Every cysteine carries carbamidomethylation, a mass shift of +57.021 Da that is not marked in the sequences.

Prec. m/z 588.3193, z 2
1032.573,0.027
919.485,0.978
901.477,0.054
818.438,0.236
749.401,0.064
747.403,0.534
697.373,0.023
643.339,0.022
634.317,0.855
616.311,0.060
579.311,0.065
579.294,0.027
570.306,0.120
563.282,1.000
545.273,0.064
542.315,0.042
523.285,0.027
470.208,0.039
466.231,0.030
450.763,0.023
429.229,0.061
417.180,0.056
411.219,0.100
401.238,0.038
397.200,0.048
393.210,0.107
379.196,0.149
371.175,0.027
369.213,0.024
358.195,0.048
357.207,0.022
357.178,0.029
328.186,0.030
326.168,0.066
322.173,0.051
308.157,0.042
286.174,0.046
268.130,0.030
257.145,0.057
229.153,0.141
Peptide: E(+14.02)ITALAPSTMK
Estimated confidence: fairly confident, 90%
Alternatives: none
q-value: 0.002
Measured neutral mass: 1174.624 Da
Stretches of unproven order: T9-K11
Peak assignments:
- 563.28: y5
- 919.49: y9
- 634.32: y6
- 747.40: y7
- 818.44: y8
- 379.20: y3
- 229.15: a2
- 411.22: b4-H2O
- 579.31: p-H2O++
- 545.27: y5-H2O
- 429.23: b4
- 616.31: y6-H2O
- 257.15: b2
- 417.18: int. PSTM
- 901.48: y9-H2O
- 358.20: b3
- 286.17: int. ITA
- 542.32: b5
- 401.24: a4
- 466.23: y4
- 1032.57: y10
- 369.21: int. LAPS

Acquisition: Sample source (organism): Homo sapiens. Recorded for this sample: strain: HIEC-6; treatment: control IgG pull-down; extract: immunoprecipitation. The enzyme used for digestion was trypsin. Acquisition was done on Bruker Daltonics timsTOF series.